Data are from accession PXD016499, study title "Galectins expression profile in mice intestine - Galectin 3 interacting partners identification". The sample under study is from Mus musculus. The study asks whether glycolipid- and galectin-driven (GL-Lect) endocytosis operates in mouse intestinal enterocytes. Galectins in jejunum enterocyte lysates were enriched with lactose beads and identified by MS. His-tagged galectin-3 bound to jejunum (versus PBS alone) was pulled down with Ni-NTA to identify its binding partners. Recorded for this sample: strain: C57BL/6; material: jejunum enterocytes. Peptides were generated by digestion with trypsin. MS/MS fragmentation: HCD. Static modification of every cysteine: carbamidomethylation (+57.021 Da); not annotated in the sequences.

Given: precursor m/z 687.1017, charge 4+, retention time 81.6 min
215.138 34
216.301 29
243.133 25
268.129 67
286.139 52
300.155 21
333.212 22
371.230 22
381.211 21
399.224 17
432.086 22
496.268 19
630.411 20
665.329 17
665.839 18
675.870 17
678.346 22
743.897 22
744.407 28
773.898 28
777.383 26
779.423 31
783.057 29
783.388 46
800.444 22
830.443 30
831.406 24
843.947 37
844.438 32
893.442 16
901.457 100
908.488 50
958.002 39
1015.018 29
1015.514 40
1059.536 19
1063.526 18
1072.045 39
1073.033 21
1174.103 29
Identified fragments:
333.212	y3
630.411	y6
743.897	y13++
496.268	y13+++
779.423	y14++
843.947	y15++
901.457	y16++
958.002	y17++
1015.018	y18++
1072.045	y19++
1174.103	y21++
783.057	y21+++
286.139	b3
399.224	b4
831.406	b8
215.138	y4-NH3++
1063.526	y19-NH3++
268.129	b3-H2O
381.211	b4-H2O
371.230	a4
300.155	int(DAL)
783.388	y21+++ 13C
1015.514	y18++ 13C
Peptide: SPTIGFNNLDEAHVDRYADALLSVK
Conf.: high
Other candidates: none
Elemental formula: C121H189N33O40; Intensity explained: 65%; Bonds covered: 11 of 24; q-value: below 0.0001; Species: Mus musculus; Observed mass: 2744.378 Da; Residues the ladder does not order: S1-T3, G5-F6, H13-D19, A20-L22, S23-K25